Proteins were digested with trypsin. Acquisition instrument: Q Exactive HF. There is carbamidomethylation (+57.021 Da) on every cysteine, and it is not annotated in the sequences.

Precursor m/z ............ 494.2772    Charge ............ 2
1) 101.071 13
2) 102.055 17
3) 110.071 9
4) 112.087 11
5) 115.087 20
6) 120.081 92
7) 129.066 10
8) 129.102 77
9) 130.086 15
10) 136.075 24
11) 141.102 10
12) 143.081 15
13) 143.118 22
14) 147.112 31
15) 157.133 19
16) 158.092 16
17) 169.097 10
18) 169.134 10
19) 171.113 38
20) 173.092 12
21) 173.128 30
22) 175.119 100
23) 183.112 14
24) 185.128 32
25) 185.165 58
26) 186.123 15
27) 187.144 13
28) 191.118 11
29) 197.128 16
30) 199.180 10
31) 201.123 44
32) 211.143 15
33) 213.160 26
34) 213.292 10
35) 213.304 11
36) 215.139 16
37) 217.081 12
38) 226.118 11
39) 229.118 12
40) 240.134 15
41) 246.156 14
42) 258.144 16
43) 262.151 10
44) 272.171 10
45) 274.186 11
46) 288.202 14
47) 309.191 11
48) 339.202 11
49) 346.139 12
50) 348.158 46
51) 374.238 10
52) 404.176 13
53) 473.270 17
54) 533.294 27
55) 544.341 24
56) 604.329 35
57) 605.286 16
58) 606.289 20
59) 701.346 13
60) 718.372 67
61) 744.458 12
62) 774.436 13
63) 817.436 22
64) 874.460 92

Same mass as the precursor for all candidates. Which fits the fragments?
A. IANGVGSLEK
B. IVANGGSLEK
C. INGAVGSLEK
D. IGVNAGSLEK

Chosen: D (IGVNAGSLEK).

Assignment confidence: 0.99
Explained peaks: 102.055 = immonium E; 129.102 = y1-H2O; 130.086 = y1-NH3; 143.118 = a2; 147.112 = y1; 171.113 = b2; 258.144 = y2-H2O; 533.294 = y5; 604.329 = y6; 701.346 = y7-NH3; 718.372 = y7; 817.436 = y8; 874.460 = y9